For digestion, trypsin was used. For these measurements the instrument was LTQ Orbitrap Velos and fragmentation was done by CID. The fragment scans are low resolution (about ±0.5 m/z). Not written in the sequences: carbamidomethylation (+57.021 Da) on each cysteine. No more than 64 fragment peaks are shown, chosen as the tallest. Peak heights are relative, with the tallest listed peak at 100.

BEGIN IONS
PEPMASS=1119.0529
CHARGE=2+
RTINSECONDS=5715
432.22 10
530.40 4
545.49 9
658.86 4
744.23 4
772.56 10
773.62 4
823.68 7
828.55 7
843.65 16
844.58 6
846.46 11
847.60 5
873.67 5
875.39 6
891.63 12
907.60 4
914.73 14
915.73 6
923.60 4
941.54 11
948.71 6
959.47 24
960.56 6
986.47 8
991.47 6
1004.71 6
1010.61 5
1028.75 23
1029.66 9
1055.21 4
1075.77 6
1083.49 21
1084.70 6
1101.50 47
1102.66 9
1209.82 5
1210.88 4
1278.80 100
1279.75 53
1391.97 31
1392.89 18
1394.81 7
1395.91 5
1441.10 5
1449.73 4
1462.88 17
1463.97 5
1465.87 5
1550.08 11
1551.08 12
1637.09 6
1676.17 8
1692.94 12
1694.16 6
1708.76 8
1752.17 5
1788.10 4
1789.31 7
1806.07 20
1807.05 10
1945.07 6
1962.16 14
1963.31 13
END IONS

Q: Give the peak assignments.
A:
- y4, 432.22
- y5, 545.49
- y7, 772.56
- y8, 843.65
- y9, 914.73
- y10, 1028.75
- y12, 1278.80
- y13, 1391.97
- y14, 1462.88
- y15, 1550.08
- y16, 1637.09
- y17, 1752.17
- y20(2+), 1083.49
- b8, 846.46
- b9, 959.47
- b11, 1209.82
- b13, 1394.81
- b14, 1465.87
- b16, 1692.94
- b17, 1806.07
- y10-H2O, 1010.61
- b8-H2O, 828.55
- b9-H2O, 941.54
- b17-H2O, 1788.10
- b19-NH3, 1945.07
- b19 or y19-H2O, 1962.16
- y7 iso1, 773.62
- y8 iso1, 844.58
- b8 iso1, 847.60
- y9 iso1, 915.73
- b9 iso1, 960.56
- y10 iso1, 1029.66
- b11 iso1, 1210.88
- y12 iso1, 1279.75
- y13 iso1, 1392.89
- b13 iso1, 1395.91
- y14 iso1, 1463.97
- y15 iso1, 1551.08
- b17 iso1, 1807.05

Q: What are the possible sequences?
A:
1) AWLDDSSAIYSNAANILGVEK (prob. 99%)

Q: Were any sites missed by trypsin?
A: Zero missed sites.

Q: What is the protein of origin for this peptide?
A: Outer membrane protein P1 (MXAN_7040, Q1CWS0), residues 39 to 59.